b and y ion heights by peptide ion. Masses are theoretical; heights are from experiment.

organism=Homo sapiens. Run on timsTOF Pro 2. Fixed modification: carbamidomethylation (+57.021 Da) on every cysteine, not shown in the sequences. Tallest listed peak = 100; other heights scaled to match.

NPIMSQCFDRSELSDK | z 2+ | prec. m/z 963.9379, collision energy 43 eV
262.14:59 y2
325.19:40 b3
349.17:23 y3
456.23:31 b4
543.26:100 b5
591.30:23 y5
671.32:30 b6
831.35:44 b7
834.43:43 y7
1093.44:41 b9
1096.53:11 y9
1249.55:11 b10
1256.56:10 y10
1384.62:41 y11
1471.65:22 y12
1578.70:22 b13
1602.69:11 y13
1665.74:10 b14

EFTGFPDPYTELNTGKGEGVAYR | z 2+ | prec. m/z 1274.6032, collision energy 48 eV
435.19:100 b4
582.26:56 b5
679.31:89 b6
751.37:71 y7
794.34:24 b7
1037.54:18 y10
1284.54:67 b11

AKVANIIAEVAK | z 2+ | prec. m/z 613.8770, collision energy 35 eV
200.14:51 b2
299.21:100 b3
317.22:22 y3
370.24:49 b4
446.26:51 y4
484.29:22 b5
517.30:32 y5
597.37:14 b6
630.38:23 y6
857.51:59 y8
928.55:79 y9
1009.60:24 b10
1027.61:45 y10

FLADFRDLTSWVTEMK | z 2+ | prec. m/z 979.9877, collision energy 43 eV
278.15:46 y2
407.20:37 y3
508.24:100 y4
607.31:51 y5
793.39:19 y6
865.42:81 b7
880.42:19 y7
978.50:18 b8
981.47:42 y8
1166.58:56 b10
1209.58:86 y10
1352.66:18 b11
1451.73:25 b12
1512.75:56 y12
1681.82:19 b14

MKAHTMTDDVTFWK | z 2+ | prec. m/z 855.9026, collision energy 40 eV
331.18:44 b3
333.19:57 y2
468.24:70 b4
480.26:51 y3
569.29:54 b5
581.31:11 y4
680.38:11 y5
700.33:9 b6
795.40:37 y6
801.37:20 b7
916.40:9 b8
1011.48:22 y8
1031.43:56 b9
1130.50:48 b10
1142.52:33 y9
1231.54:22 b11
1243.57:21 y10
1378.61:100 b12
1451.66:10 y12

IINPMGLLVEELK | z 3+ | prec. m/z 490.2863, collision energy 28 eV
227.18:100 b2
389.24:77 y3
518.28:86 y4
617.35:35 y5
730.43:81 y6
843.52:12 y7
900.54:60 y8

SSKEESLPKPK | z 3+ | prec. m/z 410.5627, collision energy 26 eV
244.17:20 y2
372.26:63 y3
469.31:18 y4
561.25:77 b5
648.28:100 b6
798.47:82 y7

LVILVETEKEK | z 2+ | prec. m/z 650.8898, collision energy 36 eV
213.16:52 b2
276.16:99 y2
326.24:89 b3
404.25:52 y3
439.33:19 b4
533.29:13 y4
538.40:48 b5
634.34:45 y5
763.38:43 y6
862.45:100 y7
975.54:15 y8
1088.62:68 y9
1187.69:65 y10

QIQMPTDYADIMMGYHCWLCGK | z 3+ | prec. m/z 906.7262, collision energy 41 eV
370.21:79 b3
477.25:85 y4
501.25:16 b4
590.75:100 y9++
663.33:16 y5
823.36:63 y6
835.85:70 y13++
871.37:64 y14++
1060.94:16 y17++
1109.46:85 y18++
1180.50:58 y9
1670.69:45 y13

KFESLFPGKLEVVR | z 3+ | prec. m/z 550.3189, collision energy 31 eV
276.17:16 b2
372.24:44 y6++
405.21:8 b3
449.28:28 y8++
492.25:17 b4
502.30:100 y4
522.81:32 y9++
579.36:25 y10++
605.33:27 b5
615.38:61 y5
622.87:16 y11++
687.39:16 y12++
743.48:6 y6
752.40:18 b6
800.50:6 y7
897.55:41 y8
1044.62:14 y9
1244.74:6 y11

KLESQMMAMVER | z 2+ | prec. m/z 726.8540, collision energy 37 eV
242.19:100 b2
371.23:77 b3
403.23:57 y3
458.26:52 b4
534.27:13 y4
586.32:51 b5
605.31:96 y5
717.36:38 b6
736.35:84 y6
848.40:58 b7
867.39:27 y7
995.45:14 y8
1050.48:62 b9
1082.48:29 y9
1211.52:75 y10
1278.59:38 b11
1324.61:35 y11

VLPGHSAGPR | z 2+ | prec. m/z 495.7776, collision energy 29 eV
400.23:35 y4
487.26:100 y5
624.32:53 y6
681.34:67 y7
778.40:39 y8